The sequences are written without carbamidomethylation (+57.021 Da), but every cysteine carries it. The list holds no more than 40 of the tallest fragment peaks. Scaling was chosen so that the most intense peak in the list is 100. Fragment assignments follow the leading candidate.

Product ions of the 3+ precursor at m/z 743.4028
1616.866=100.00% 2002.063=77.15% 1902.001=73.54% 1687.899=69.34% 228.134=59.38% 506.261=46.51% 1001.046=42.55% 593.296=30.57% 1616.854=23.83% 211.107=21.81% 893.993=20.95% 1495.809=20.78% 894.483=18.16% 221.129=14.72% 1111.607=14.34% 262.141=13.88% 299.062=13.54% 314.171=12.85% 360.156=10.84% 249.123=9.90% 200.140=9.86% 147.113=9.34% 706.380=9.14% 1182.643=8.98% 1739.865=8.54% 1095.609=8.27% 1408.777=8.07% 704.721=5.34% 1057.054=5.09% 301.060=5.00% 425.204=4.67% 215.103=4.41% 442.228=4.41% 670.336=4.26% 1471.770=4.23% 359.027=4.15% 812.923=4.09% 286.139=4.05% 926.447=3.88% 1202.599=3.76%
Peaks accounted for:
1616.866 y14
1902.001 y17
1687.899 y15
228.134 b2
506.261 y4
1001.046 y18 2+
593.296 y5
211.107 b2-NH3
893.993 y16 2+
262.141 y2
314.171 int VDV
360.156 int PFD
200.140 a2
147.113 y1
706.380 y6
425.204 b4-NH3
215.103 int VD
442.228 b4
286.139 int DVA
Hits:
- VQVDVAPTSDRLQLLSPFDK: very high
Calculated mass: 2227.1848 Da | Precursor error: +0.8 ppm | Matched intensity: 67% | Cleavages seen: 10 of 19 | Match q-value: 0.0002 | Protein match: Aconitate hydratase, mitochondrial (LOC113494725, A0A7E5VL02) | Species: Trichoplusia ni

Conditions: Organisms in this study: Spodoptera frugiperda and Trichoplusia ni. Sample conditions: strain: High Five; material: cells; extract: tryptic peptides, high pH reversed-phase prefractionated; method: MaxQuant Andromeda peak list, HCD FTMS. The sample was digested using trypsin. Where isotope peaks gave a fragment's charge, it was converted to its singly charged m/z.